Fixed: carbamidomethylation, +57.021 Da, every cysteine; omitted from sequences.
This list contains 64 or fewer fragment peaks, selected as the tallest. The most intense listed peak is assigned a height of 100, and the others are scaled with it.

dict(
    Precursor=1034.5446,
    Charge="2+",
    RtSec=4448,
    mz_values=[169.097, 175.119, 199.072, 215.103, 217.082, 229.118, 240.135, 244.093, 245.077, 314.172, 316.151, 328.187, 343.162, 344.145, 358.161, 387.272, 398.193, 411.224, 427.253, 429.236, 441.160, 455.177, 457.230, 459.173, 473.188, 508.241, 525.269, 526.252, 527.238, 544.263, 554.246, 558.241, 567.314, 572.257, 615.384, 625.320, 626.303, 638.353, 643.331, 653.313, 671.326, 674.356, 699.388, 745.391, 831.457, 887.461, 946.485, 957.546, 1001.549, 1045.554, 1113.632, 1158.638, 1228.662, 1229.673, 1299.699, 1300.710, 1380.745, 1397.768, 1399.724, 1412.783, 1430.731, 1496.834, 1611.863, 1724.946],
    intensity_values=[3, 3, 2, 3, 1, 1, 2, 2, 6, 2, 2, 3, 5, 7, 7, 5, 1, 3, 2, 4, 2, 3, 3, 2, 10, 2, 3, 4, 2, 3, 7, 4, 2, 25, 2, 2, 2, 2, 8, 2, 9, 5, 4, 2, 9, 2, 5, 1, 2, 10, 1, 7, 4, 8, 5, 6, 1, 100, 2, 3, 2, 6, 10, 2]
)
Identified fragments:
- 1397.768: y13
- 572.257: b5
- 1045.554: y9
- 473.188: internal N(deam)EID
- 1611.863: y15
- 831.457: y7
- 671.326: b6
- 643.331: a6
- 1229.673: y11
- 1158.638: y10
- 344.145: b3
- 554.246: b5-H2O
- 358.161: internal N(deam)EI
- 1300.710: y12
- 1496.834: y14
- 245.077: internal N(deam)E
- 946.485: y8
- 387.272: y3
- 699.388: y13²⁺
- 429.236: a4
- 544.263: a5
- 328.187: internal IDV
- 457.230: b4
- 215.103: b2
- 169.097: internal PA
- 175.119: y1
- 1724.946: y16
- 316.151: a3
- 653.313: b6-H2O
- 199.072: internal SE-H2O
- 240.135: internal PAA
- 615.384: y5
- 567.314: internal PAAIVD
- 217.082: internal SE
- 1380.745: y13-NH3
- 229.118: internal ID
Putative IDs:
1. VN(deam)EIDVPAAIVDSEIDVLR (confident, 98%)
Mods: deamidation on N2; Formula: C90H150N22O33; Precursor error: +0.5 ppm; From protein: Trigger factor (tig, Q7N0L2); Protein positions: 297-315; Order taken from the database: V1-N2, S13-E14, I15-D16, V17-L18

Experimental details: Species sampled: Photorhabdus laumondii. The sample was digested using trypsin. The instrument in this experiment was Q Exactive.